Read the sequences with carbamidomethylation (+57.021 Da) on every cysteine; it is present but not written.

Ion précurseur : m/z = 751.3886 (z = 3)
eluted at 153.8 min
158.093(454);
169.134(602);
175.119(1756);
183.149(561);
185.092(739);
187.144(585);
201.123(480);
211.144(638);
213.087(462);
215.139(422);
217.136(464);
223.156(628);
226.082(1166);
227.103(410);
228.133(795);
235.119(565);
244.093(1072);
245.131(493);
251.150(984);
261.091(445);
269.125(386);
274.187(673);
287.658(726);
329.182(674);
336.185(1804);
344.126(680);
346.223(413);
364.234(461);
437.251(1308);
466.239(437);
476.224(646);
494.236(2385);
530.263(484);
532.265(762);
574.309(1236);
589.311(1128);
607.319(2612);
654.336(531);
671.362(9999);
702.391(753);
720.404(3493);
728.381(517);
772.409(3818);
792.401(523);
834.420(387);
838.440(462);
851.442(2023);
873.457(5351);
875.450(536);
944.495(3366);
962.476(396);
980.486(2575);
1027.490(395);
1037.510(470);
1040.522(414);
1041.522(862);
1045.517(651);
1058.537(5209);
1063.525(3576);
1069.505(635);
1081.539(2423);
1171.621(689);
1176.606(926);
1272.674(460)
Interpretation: (ac)-NSLHLLMETLNATTPHYVR
ID confidence: highly likely, 90%
PTMs: acetylation on the N-terminus; Formula: C99H158N28O30S; Calculated mass: 2251.1419 Da; Error: +0.9 ppm; Matched intensity: 87%; Residues the ladder does not order: N1-S2, L3-H4
Fragment matches:
158.093	y1-NH3
175.119	y1
187.144	internal TL-CO
201.123	internal SL
215.139	internal TL
217.136	internal LM-CO
223.156	internal LH-CO
226.082	b2-H2O
228.133	internal LN
235.119	internal PH
244.093	b2
245.131	internal LM
251.150	internal LH
261.091	internal ME
274.187	y2
287.658	y4^2
329.182	a3
336.185	y5^2
364.234	internal LHL
437.251	y3
466.239	a4
476.224	b4-H2O
494.236	b4
532.265	b9-H2O^2
574.309	y4
589.311	b5-H2O
607.319	b5
654.336	y5-NH3
671.362	y5
702.391	b6-H2O
720.404	b6
772.409	y6
834.420	b7-NH3
851.442	b7
873.457	y7
944.495	y8
962.476	b8-H2O
980.486	b8
1040.522	y9-H2O
1058.537	y9
1063.525	b9-H2O
1081.539	b9
1171.621	y10
1176.606	b10-H2O
1272.674	y11

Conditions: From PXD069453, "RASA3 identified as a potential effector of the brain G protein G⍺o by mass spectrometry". The origin of the sample is Mus musculus. The sample: material: whole brain lysate immunoprecipitate; treatment: control IgG IP; extract: gel plug in-gel tryptic digest. Proteins were cut into peptides with trypsin. Mass spectrometer: Q Exactive Plus.